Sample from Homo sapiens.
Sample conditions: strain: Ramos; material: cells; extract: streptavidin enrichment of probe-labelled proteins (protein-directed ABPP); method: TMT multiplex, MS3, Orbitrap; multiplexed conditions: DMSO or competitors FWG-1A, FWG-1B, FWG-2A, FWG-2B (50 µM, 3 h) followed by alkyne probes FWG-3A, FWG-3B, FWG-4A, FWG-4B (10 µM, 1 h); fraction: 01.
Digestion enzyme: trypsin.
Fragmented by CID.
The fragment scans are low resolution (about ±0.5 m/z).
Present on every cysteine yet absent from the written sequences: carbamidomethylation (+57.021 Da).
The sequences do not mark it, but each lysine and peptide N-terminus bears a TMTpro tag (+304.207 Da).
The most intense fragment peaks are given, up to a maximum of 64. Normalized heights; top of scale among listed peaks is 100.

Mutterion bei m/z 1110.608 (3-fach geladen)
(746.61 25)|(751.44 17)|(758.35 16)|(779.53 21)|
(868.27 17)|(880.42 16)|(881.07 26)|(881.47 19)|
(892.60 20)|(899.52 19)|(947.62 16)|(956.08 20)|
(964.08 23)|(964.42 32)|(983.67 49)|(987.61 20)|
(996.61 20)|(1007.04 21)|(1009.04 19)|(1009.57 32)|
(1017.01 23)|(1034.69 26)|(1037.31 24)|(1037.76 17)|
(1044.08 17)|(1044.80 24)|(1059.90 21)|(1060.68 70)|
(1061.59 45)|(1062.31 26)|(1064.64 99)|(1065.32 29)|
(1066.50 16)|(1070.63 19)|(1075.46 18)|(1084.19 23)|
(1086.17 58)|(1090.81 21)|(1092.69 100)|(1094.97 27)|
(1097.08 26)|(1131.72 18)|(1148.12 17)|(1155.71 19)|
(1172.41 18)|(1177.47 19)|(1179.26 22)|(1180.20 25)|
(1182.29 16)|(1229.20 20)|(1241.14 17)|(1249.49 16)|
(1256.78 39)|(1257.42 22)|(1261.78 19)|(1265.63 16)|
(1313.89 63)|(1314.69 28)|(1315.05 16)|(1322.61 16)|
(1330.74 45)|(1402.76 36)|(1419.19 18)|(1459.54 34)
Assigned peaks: 779.53 is y5 | 892.60 is y6 +I | 1060.68 is y8 +PA | 1256.78 is y10 +PV | 1313.89 is y11 +G | 964.42 is y17++ | 983.67 is b6 | 1070.63 is b7 +S | 1402.76 is b10 +GCD | 1009.04 is b16++ | 1037.76 is b17++ +G | 1086.17 is b18++ +P | 1061.59 is y8 isotope
Candidates, best first: {"IVGYFVSGCDPSIM[Oxidation]GIGPVPAISGALK": "90%"}
Mods: oxidation on M14
Formula: C139[13C]14H247N31[15N]4O42S2
Matched intensity: 28%
Bonds covered: 9 of 26
Neutral mass: 3328.802 Da
Order taken from the database: I1-V6, G8-D10, P11-I16, P20-A21, S23-K27